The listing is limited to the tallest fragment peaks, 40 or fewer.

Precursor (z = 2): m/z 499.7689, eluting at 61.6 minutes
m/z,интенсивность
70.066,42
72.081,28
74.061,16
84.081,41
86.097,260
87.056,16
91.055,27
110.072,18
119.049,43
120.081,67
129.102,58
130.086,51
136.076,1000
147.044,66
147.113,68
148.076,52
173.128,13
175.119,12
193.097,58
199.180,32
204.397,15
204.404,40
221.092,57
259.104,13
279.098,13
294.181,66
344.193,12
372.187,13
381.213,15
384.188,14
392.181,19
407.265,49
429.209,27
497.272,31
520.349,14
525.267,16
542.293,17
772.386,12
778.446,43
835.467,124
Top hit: YGGSNLLFK (confidence 0.99)
Modified residues: none | Theoretical neutral mass: 997.5233 Da | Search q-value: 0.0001 | Observed mass: 997.523 Da
Labelled peaks: {"Imm-Y": 136.076, "Imm-L/I": 86.097, "y8": 835.467, "y1": 147.113, "Imm-F": 120.081, "y2": 294.181, "y1-H2O": 129.102, "a2": 193.097, "b2": 221.092, "y1-NH3": 130.086, "y3": 407.265, "y7": 778.446, "Imm-K-NH3": 84.081, "Imm-N": 87.056, "y7-NH3++": 381.213, "y4": 520.349, "GSN internal": 259.104, "GSNL internal": 372.187}

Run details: Protein cleavage by trypsin. MS used: Q Exactive.